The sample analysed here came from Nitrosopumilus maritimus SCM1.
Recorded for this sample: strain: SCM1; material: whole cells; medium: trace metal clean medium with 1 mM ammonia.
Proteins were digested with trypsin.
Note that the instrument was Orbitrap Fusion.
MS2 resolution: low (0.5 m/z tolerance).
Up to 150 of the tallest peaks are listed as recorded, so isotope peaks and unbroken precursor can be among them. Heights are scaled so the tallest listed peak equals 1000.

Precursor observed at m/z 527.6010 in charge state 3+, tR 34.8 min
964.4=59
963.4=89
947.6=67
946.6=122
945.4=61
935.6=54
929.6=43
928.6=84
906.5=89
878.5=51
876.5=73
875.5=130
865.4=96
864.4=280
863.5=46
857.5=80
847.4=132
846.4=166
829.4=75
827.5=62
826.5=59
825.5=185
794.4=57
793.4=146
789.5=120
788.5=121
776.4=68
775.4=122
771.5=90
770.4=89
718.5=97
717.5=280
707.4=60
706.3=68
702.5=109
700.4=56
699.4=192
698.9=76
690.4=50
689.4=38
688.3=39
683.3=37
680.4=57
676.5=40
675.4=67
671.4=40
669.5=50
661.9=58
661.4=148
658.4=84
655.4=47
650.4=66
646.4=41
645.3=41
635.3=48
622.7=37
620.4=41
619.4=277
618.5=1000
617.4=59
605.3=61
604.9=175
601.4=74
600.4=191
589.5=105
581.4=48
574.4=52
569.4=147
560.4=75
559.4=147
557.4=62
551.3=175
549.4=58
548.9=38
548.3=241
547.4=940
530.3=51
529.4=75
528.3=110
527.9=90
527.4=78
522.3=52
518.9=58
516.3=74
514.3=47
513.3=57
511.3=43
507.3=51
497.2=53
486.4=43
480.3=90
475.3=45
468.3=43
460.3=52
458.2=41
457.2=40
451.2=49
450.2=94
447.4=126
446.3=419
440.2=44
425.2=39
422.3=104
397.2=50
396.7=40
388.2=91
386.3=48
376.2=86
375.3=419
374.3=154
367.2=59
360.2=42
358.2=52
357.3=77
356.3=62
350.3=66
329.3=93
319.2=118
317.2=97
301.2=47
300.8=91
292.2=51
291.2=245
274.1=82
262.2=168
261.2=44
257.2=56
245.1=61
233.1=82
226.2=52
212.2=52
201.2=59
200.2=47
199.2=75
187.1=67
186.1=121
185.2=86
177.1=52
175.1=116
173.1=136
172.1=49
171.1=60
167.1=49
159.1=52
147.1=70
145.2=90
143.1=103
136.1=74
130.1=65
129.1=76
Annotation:
* 175.1 = y1
* 262.2 = y2
* 375.3 = y3
* 446.3 = y4
* 547.4 = y5
* 618.5 = y6
* 717.5 = y7
* 788.5 = y8
* 875.5 = y9
* 946.6 = y10
* 319.2 = b4
* 450.2 = b5
* 507.3 = b6
* 635.3 = b7
* 706.3 = b8
* 793.4 = b9
* 864.4 = b10
* 963.4 = b11
* 357.3 = y3-H2O
* 600.4 = y6-H2O
* 771.5 = y8-NH3
* 775.4 = b9-H2O
* 388.2 = b9-H2O++
* 846.4 = b10-H2O
* 291.2 = a4
* 422.3 = a5
* 376.2 = y3 iso1
* 447.4 = y4 iso1
* 548.3 = y5 iso1
* 619.4 = y6 iso1
* 718.5 = y7 iso1
* 794.4 = b9 iso1
* 865.4 = b10 iso1
* 876.5 = y9 iso1
* 947.6 = y10 iso1
* 964.4 = b11 iso1
Top candidate: GGGFMGQASAVATAISR
Confidence: 0.99
Lower-ranked matches: -
Modifications: none | Precursor error: +2.2 ppm | Cleavages seen: 13 of 16 | Source protein: 30S ribosomal protein S9 (Nmar_0425, A9A5C2) | Residues: 70-86 | Protein's organism: Nitrosopumilus maritimus | Precursor neutral mass: 1579.781 Da | Order not fixed by the main ion series: G1-F4